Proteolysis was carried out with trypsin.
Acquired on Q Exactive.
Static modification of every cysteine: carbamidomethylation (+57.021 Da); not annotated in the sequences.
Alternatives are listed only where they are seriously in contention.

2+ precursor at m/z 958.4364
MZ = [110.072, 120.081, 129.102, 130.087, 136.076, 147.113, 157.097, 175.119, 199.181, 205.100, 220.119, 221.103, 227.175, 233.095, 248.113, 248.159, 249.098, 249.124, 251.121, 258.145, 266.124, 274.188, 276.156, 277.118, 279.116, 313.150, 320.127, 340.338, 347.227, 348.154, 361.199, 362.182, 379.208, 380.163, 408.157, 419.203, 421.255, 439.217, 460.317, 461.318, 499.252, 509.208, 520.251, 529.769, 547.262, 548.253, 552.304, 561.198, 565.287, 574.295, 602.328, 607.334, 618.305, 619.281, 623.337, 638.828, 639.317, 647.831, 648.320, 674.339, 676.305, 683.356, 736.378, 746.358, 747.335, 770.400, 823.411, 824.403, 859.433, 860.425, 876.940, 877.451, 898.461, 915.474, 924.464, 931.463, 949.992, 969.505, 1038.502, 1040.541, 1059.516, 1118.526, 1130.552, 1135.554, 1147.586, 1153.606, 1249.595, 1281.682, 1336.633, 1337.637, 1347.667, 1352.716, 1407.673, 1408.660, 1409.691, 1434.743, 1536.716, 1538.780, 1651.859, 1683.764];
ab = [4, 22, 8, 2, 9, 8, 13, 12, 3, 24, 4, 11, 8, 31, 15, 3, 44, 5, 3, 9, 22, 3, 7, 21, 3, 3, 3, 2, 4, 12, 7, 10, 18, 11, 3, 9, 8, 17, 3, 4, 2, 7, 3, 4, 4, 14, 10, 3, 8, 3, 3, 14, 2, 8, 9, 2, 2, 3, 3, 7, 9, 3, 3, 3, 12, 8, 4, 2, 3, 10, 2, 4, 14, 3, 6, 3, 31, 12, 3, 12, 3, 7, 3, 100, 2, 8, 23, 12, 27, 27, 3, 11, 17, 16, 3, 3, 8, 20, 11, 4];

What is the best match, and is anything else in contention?
TMFEASNPNTSEWFVR (99%)

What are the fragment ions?
ion	m/z
y1	175.119
y2	274.188
y3	421.255
y4	607.334
y5	736.378
y6	823.411
y7	924.464
y8	1038.502
y9	1135.554
y10	1249.595
y11	1336.633
y12	1407.673
y13	1536.716
y14	1683.764
b2	233.095
b3	380.163
b4	509.208
y9-NH3	1118.526
a2	205.100
PNT internal	313.150
FEA internal	348.154
MFE internal	408.157
F immonium	120.081
y11 13C	1337.637

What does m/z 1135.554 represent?
Ion: y9. m/z: 1135.554. Corresponds to the last 9 residues (PNTSEWFVR), charge 1+.

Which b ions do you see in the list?
b2, b3 and b4.